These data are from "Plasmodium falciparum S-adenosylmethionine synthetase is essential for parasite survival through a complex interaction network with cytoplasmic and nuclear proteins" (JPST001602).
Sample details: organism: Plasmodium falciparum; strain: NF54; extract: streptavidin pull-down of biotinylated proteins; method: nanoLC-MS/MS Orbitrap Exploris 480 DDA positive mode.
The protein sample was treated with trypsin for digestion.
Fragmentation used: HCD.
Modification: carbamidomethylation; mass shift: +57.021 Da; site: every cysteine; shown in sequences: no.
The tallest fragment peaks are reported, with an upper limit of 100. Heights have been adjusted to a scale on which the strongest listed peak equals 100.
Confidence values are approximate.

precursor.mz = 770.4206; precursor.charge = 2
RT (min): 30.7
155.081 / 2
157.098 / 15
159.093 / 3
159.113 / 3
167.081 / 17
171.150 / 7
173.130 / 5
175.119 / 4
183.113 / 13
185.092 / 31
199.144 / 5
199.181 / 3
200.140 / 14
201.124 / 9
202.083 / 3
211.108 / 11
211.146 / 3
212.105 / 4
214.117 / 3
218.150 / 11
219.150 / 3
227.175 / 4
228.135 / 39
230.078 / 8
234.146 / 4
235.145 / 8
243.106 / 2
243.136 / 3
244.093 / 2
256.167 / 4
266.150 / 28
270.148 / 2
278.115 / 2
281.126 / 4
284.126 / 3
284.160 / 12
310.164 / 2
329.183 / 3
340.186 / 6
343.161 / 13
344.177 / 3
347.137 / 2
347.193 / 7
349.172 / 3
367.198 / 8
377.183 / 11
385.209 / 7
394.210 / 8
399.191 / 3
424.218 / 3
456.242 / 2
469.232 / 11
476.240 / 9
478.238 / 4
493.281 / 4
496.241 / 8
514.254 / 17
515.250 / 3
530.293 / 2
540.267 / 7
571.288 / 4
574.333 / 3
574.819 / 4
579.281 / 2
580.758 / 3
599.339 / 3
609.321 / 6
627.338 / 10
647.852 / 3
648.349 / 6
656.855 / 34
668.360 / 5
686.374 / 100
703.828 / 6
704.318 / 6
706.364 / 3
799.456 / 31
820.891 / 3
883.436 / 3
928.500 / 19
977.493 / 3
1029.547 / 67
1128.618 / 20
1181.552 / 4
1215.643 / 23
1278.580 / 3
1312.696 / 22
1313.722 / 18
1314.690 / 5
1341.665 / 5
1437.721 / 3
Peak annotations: int PS-28 at 157.10, int PS-18 at 167.08, int PS at 185.09, a(2) at 200.14, y(2)-17 at 201.12, b(2)-17 at 211.11, int IP at 211.15, int NP at 212.11, y(2) at 218.15, y(2) 13C at 219.15, b(2) at 228.14, int EI at 243.14, int PSV-18 at 266.15, int PSV at 284.16, y(3)-18 at 329.18, int EIP at 340.19, y(3) at 347.19, int PSVT at 385.21, b(4)-18 at 394.21, y(8)-17(2+) at 456.24, int PLEE at 469.23, y(4) at 476.24, b(5)-18 at 493.28, int PSVTE at 514.25, int PLEEA at 540.27, int PSVTEI at 627.34, y(12)-18(2+) at 647.85, y(12)(2+) at 656.86, y(6)-18 at 668.36, y(6) at 686.37, y(7) at 799.46, y(8) at 928.50, y(9) at 1029.55, y(10) at 1128.62, y(11) at 1215.64, y(12) at 1312.70
Likeliest peptide: LNPSVTEIPLEEAK [99%]
Mods: none | Chemical formula: C68H114N16O24 | Calculated monoisotopic mass: 1538.8192 Da | Cleavages seen: 10 of 13 | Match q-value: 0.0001 | Neutral mass: 1538.827 Da